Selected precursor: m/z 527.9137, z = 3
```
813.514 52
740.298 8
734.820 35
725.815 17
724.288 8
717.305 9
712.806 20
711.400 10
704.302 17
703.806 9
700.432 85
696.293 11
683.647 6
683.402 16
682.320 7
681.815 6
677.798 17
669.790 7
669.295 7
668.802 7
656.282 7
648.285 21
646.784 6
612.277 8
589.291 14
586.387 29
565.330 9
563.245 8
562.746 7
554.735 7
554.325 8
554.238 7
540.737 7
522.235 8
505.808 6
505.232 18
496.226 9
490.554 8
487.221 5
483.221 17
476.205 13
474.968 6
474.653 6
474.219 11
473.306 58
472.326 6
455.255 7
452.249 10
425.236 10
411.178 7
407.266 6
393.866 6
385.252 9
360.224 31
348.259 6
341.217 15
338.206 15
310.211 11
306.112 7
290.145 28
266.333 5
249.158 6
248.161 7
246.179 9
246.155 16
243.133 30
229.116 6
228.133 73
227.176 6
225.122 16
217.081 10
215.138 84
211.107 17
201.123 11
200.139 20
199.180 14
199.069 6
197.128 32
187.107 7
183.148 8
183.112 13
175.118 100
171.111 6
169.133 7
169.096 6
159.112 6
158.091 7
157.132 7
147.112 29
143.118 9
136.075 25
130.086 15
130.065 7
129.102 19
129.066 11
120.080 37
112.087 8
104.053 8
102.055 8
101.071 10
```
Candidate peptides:
- INMVDLPLGATEDR and a calcium ion in place of two protons (+37.947 Da), position not fixed by the fragments 90%
Peaks accounted for:
102.055 → imm E
104.053 → imm M
112.087 → imm R-NH3
158.091 → y(1)-NH3
175.118 → y(1)
200.139 → a(2)
211.107 → b(2)-NH3
228.133 → b(2)
290.145 → y(2)
522.235 → prec-NH3 3+
554.238 → y(10)-NH3 2+
554.735 → y(10)-NH3 2+ M+1
562.746 → y(10) 2+
563.245 → y(10) 2+ M+1
612.277 → y(11) 2+
648.285 → y(6)
668.802 → y(12)-H2O 2+
669.295 → y(12)-NH3 2+
669.790 → y(12)-NH3 2+ M+1
677.798 → y(12) 2+
724.288 → b(6)
725.815 → y(13)-H2O 2+
734.820 → y(13) 2+

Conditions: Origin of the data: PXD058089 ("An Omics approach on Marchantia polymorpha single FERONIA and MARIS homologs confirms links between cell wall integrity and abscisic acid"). The sample comes from Marchantia polymorpha. Protein digestion was performed with trypsin. Spectra from Q Exactive Plus, fragmentation method HCD.